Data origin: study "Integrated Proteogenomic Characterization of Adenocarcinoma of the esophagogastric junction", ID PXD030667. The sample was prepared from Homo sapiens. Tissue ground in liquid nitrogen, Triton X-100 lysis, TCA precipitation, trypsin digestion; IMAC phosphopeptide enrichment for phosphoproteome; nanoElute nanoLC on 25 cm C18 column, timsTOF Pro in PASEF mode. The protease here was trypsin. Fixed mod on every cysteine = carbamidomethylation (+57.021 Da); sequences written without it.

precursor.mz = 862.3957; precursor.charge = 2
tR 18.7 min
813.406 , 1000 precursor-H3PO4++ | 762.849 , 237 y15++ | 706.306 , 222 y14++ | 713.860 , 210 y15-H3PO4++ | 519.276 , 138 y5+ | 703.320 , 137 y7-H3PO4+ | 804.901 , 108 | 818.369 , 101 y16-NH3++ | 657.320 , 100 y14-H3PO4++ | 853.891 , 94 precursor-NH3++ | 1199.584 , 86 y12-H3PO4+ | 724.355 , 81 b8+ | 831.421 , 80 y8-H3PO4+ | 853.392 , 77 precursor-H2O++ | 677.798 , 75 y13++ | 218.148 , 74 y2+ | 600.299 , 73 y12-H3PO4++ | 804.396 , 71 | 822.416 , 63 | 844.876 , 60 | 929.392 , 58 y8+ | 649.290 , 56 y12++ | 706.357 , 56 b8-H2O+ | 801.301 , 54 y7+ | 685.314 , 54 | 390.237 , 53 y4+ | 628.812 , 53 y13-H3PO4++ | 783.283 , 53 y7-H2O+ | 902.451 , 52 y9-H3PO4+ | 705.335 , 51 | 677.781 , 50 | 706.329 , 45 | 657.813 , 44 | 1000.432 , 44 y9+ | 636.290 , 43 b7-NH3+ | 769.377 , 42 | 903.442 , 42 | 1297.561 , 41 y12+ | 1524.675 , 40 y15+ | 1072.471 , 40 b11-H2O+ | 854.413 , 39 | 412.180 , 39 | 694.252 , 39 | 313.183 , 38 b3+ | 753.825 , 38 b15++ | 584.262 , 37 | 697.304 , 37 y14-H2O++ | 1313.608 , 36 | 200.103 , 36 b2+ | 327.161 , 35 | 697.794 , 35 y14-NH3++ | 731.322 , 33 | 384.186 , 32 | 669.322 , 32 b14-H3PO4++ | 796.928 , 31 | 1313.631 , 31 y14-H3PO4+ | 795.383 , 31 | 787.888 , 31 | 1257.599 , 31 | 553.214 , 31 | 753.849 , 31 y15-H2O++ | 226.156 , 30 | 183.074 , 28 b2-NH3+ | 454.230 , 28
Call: AQLGGPEAAKS[+79.9663]DETAAK, probability 99%
PTMs: phosphorylation on S11 | Monoisotopic mass: 1722.7826 Da | Error: -3.3 ppm | Intensity explained: 77% | Bonds covered: 10 of 16 | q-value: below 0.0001 | From protein: Heat shock protein beta-1 (HSPB1, P04792) | Observed mass: 1722.777 Da | Stretches of unproven order: A1-Q2, P6-A8, S11-D12, T14-A15, A16-K17